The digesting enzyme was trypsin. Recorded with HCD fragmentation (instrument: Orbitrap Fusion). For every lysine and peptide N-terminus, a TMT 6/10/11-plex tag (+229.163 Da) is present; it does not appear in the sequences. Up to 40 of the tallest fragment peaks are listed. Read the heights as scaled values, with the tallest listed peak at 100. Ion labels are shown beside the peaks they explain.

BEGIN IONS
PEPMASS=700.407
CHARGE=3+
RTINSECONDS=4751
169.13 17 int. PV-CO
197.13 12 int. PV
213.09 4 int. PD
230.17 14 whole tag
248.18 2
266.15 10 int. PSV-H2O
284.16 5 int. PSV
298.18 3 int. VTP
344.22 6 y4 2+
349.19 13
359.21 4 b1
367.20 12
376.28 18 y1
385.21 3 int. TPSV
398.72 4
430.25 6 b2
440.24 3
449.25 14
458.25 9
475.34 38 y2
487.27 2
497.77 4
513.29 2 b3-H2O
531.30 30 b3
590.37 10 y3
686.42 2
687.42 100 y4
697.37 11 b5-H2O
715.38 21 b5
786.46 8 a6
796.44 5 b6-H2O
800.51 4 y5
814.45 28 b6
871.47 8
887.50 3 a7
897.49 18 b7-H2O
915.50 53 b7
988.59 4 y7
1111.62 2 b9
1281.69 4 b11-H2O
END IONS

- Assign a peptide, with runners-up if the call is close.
  EATPSVTPVSTIPDVK
Conf.: 99%

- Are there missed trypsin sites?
  None were missed.

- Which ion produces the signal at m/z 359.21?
  m/z 359.21: b1, the first residue (E), charge 1+.